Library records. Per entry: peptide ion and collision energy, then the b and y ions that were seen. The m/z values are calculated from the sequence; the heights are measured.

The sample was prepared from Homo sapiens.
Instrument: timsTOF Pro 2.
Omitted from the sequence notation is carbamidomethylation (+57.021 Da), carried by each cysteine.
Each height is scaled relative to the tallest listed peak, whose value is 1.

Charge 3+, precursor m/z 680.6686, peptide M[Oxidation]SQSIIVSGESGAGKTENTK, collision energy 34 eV
[235.075, 0.342] <b2>
[362.203, 0.428] <y3>
[363.133, 0.820] <b3>
[424.727, 0.590] <y8(2+)>
[450.165, 0.161] <b4>
[453.238, 0.627] <y9(2+)>
[491.246, 0.416] <y4>
[563.249, 0.770] <b5>
[589.786, 0.478] <y12(2+)>
[592.294, 0.137] <y5>
[633.302, 0.578] <y13(2+)>
[676.333, 0.292] <b6>
[682.836, 1.000] <y14(2+)>
[720.389, 0.528] <y6>
[739.378, 0.460] <y15(2+)>
[775.402, 0.335] <b7>
[777.410, 0.304] <y7>
[795.920, 0.553] <y16(2+)>
[839.436, 0.621] <y17(2+)>
[848.447, 0.546] <y8>
[862.434, 0.118] <b8>
[903.466, 0.671] <y18(2+)>
[905.469, 0.410] <y9>
[946.982, 0.422] <y19(2+)>
[992.501, 0.298] <y10>
[1265.597, 0.677] <y13>
[1364.665, 0.435] <y14>
[1477.749, 0.323] <y15>

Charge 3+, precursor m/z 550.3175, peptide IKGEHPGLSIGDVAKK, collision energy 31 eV
[275.208, 0.171] <y2>
[299.208, 0.386] <b3>
[346.245, 0.238] <y3>
[360.195, 0.414] <b7(2+)>
[409.243, 0.405] <y8(2+)>
[445.313, 0.291] <y4>
[460.253, 0.424] <b9(2+)>
[494.295, 0.371] <y10(2+)>
[542.822, 1.000] <y11(2+)>
[545.306, 0.590] <b11(2+)>
[560.340, 0.329] <y5>
[565.309, 0.343] <b5>
[611.351, 0.329] <y12(2+)>
[617.362, 0.381] <y6>
[675.872, 0.229] <y13(2+)>
[704.383, 0.324] <y14(2+)>
[719.383, 0.167] <b7>
[730.446, 0.105] <y7>
[768.431, 0.595] <y15(2+)>
[817.478, 1.000] <y8>
[832.468, 0.219] <b8>
[919.500, 0.214] <b9>
[930.562, 0.124] <y9>
[987.583, 0.329] <y10>
[1084.636, 0.224] <y11>

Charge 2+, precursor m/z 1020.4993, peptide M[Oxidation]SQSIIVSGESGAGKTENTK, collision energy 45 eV
[362.203, 1.000] <y3>
[450.165, 0.365] <b4>
[563.249, 0.129] <b5>
[592.294, 0.326] <y5>
[676.333, 0.579] <b6>
[720.389, 0.326] <y6>
[775.402, 0.208] <b7>
[777.410, 0.534] <y7>
[992.501, 0.326] <y10>
[1121.543, 0.236] <y11>
[1135.530, 0.421] <b11>
[1178.565, 0.354] <y12>
[1265.597, 0.169] <y13>
[1364.665, 0.326] <y14>
[1477.749, 0.141] <y15>

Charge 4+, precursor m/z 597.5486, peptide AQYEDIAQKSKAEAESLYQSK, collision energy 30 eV
[362.203, 0.811] <y3>
[463.235, 0.582] <y8(2+)>
[525.267, 0.434] <y4>
[567.775, 0.459] <b10(2+)>
[607.236, 0.179] <b5>
[627.322, 0.199] <y11(2+)>
[638.351, 0.479] <y5>
[670.838, 0.235] <y12(2+)>
[720.320, 0.439] <b6>
[725.383, 0.699] <y6>
[734.886, 0.357] <y13(2+)>
[767.381, 0.898] <b14(2+)>
[791.357, 0.275] <b7>
[831.902, 0.388] <b15(2+)>
[834.434, 1.000] <y15(2+)>
[854.425, 0.265] <y7>
[890.976, 0.301] <y16(2+)>
[925.463, 0.398] <y8>
[948.489, 0.760] <y17(2+)>
[1013.010, 0.485] <y18(2+)>
[1013.492, 0.546] <b18(2+)>
[1054.505, 0.275] <y9>
[1094.542, 0.352] <y19(2+)>
[1125.542, 0.199] <y10>
[1253.637, 0.173] <y11>
[1340.669, 0.107] <y12>

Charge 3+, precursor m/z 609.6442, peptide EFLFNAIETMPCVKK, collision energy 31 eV
[277.118, 0.223] <b2>
[316.183, 0.706] <y5(2+)>
[374.276, 0.114] <y3>
[390.202, 0.270] <b3>
[496.749, 0.365] <y8(2+)>
[534.307, 0.251] <y4>
[537.271, 0.436] <b4>
[588.809, 0.322] <y10(2+)>
[631.360, 1.000] <y5>
[719.365, 0.493] <y12(2+)>
[722.351, 0.190] <b6>
[762.400, 0.427] <y6>
[863.448, 0.318] <y7>
[992.490, 0.531] <y8>
[1105.574, 0.318] <y9>